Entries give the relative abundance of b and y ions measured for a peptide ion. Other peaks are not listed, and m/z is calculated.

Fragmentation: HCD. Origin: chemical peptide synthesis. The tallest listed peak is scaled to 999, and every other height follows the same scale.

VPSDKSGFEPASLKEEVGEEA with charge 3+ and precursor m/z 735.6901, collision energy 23
197.128 138 b2
219.098 538 y2
348.140 61 y3
399.187 31 b4
405.162 231 y4
474.227 415 b9(2+)
504.230 92 y5
522.753 138 b10(2+)
527.282 31 b5
545.767 15 y10(2+)
558.272 369 b11(2+)
601.788 169 b12(2+)
614.314 31 b6
629.812 615 y12(2+)
658.330 138 b13(2+)
694.333 46 y13(2+)
722.378 92 b14(2+)
762.315 31 y7
786.899 46 b15(2+)
818.404 46 b8
851.420 261 b16(2+)
890.410 108 y8
900.954 522 b17(2+)
929.465 184 b18(2+)
947.447 399 b9
961.455 31 y18(2+)
993.986 999 b19(2+)
1003.494 61 y9
1004.971 154 y19(2+)
1044.500 15 b10
1053.497 108 y20(2+)
1058.508 138 b20(2+)
1090.526 108 y10
1115.537 31 b11
1161.563 46 y11
1258.616 92 y12

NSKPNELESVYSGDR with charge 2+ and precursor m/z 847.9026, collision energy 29
175.119 110 y1
202.082 60 b2
330.177 80 b3
434.199 30 y4
597.263 70 y5
683.318 100 y12(2+)
747.365 190 y13(2+)
783.363 140 y7
790.881 60 y14(2+)
912.406 110 y8
1025.490 100 y9
1154.532 40 y10
1268.575 60 y11
1365.628 999 y12
1520.686 40 b14

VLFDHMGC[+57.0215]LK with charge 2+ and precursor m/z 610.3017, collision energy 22
147.113 120 y1
213.160 340 b2
260.197 60 y2
360.228 30 b3
373.178 50 y6(2+)
420.228 30 y3
430.691 70 y7(2+)
475.255 80 b4
477.249 130 y4
480.707 20 b8(2+)
504.225 999 y8(2+)
560.768 400 y9(2+)
608.289 140 y5
612.314 100 b5
743.354 80 b6
745.348 180 y6
800.376 20 b7
860.375 230 y7
960.407 60 b8
1007.444 509 y8
1073.491 120 b9
1120.528 20 y9

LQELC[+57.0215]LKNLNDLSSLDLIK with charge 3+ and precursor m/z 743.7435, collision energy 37
147.113 400 y1
242.150 999 b2
260.197 340 y2
371.193 500 b3
373.281 250 y3
484.277 60 b4
488.308 210 y4
601.392 130 y5
644.307 50 b5
671.345 20 b11(2+)
688.424 230 y6
736.920 80 y13(2+)
775.456 589 y7
871.461 50 b15(2+)
873.477 50 y15(2+)
885.486 20 b7
888.540 240 y8
985.517 50 b17(2+)
994.540 30 y17(2+)
999.529 80 b8
1003.567 170 y9
1058.570 20 y18(2+)
1112.613 20 b9
1117.610 190 y10
1230.694 80 y11
1344.737 170 y12
1472.832 90 y13
1585.916 20 y14

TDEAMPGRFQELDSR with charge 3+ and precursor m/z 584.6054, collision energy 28
217.082 200 b2
262.151 230 y2
346.124 100 b3
417.162 130 b4
490.262 10 y4
548.202 30 b5
554.281 30 y9(2+)
602.807 999 y10(2+)
619.305 10 y5
668.327 300 y11(2+)
703.846 330 y12(2+)
768.367 350 y13(2+)
825.881 80 y14(2+)

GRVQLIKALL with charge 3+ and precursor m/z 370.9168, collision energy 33
132.102 569 y1
214.130 490 b2
245.186 80 y2
313.198 190 b3
433.782 280 b8(2+)
441.257 999 b4
444.318 509 y4
490.324 60 b9(2+)
554.341 559 b5
557.402 190 y5
667.425 679 b6
795.520 280 b7
866.557 80 b8

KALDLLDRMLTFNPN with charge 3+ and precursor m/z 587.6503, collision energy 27
133.061 30 y1
230.114 789 y2
344.156 30 y3
428.250 30 b4
528.797 20 b9(2+)
541.334 20 b5
585.339 80 b10(2+)
635.863 190 b11(2+)
654.419 10 b6
709.397 250 b12(2+)
766.419 999 b13(2+)
769.445 10 b7
1169.671 10 b10

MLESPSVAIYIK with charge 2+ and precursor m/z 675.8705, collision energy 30
147.113 310 y1
245.132 999 b2
260.197 180 y2
374.174 509 b3
423.260 619 y3
445.771 290 y8(2+)
461.206 410 b4
489.287 50 y9(2+)
536.344 569 y4
553.808 100 y10(2+)
558.259 210 b5
607.381 819 y5
706.450 539 y6
793.482 999 y7
890.535 949 y8
977.567 729 y9
1106.609 889 y10
1219.693 130 y11